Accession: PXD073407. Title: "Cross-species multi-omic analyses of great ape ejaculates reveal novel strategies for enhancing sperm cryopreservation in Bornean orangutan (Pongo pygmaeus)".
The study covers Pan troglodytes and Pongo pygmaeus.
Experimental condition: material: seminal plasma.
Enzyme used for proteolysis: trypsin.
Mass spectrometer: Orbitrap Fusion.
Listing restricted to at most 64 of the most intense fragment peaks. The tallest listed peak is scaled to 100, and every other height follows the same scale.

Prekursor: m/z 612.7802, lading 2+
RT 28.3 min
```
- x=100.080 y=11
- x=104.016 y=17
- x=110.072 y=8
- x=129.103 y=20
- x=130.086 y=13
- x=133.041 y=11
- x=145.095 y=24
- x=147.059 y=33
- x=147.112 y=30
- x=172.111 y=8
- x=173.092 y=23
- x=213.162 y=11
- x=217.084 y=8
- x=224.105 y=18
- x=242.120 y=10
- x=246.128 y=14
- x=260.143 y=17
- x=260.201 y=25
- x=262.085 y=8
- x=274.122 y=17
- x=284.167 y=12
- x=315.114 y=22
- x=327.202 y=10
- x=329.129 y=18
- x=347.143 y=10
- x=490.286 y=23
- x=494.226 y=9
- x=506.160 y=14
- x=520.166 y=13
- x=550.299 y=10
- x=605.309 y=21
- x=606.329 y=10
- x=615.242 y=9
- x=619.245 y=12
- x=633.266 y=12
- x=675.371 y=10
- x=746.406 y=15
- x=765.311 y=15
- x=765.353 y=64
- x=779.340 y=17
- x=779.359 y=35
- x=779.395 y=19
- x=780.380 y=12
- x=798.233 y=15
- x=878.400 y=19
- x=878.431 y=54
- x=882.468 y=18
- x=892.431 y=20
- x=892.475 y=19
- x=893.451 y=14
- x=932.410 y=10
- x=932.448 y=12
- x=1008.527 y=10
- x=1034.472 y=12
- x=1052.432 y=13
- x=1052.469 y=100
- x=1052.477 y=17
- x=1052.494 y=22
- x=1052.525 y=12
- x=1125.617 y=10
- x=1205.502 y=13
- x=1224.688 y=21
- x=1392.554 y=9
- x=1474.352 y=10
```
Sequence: ATC[+71.0371]LC[+57.0215]DTEIK [probable]
PTMs: propionamide on C3 and carbamidomethylation on C5
Elemental formula: C49H85N13O19S2
Calculated monoisotopic mass: 1223.5526 Da
Precursor error: -5.5 ppm
Neutral mass: 1223.546 Da
Order not fixed by the main ion series: A1-T2, T7-E8
Interpreted peaks:
- 129.103: y1-H2O
- 130.086: y1-NH3
- 145.095: a2
- 147.112: y1
- 173.092: b2
- 260.201: y2
- 329.129: b3-H2O
- 347.143: b3
- 490.286: y4
- 605.309: y5
- 765.353: y6
- 878.431: y7
- 1034.472: y8-H2O
- 1052.477: y8